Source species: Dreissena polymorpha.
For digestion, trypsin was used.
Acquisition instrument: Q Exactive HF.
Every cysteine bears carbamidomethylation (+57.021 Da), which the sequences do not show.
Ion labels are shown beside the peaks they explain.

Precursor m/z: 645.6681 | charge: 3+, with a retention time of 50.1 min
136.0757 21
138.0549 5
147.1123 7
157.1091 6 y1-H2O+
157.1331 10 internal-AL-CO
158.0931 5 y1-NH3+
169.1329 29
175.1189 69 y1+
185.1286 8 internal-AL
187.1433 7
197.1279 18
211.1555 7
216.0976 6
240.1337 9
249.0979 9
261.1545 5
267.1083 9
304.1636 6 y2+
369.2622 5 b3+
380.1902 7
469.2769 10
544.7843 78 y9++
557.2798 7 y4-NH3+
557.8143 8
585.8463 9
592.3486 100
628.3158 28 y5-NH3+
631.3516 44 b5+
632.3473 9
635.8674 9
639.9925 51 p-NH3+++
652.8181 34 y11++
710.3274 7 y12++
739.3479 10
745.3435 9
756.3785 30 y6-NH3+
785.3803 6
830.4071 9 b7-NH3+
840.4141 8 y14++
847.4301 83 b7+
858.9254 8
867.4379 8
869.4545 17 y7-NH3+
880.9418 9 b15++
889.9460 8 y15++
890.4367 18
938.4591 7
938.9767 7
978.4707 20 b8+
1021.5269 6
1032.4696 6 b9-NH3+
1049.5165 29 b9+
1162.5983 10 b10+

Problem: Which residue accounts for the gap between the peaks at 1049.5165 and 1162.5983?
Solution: The two peaks differ by 113.0818; this matches leucine or isoleucine (L/I), residue mass 113.0841.

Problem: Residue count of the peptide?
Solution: Residue count: 16.

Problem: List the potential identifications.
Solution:
- RVIFDTDMALQANRER 99%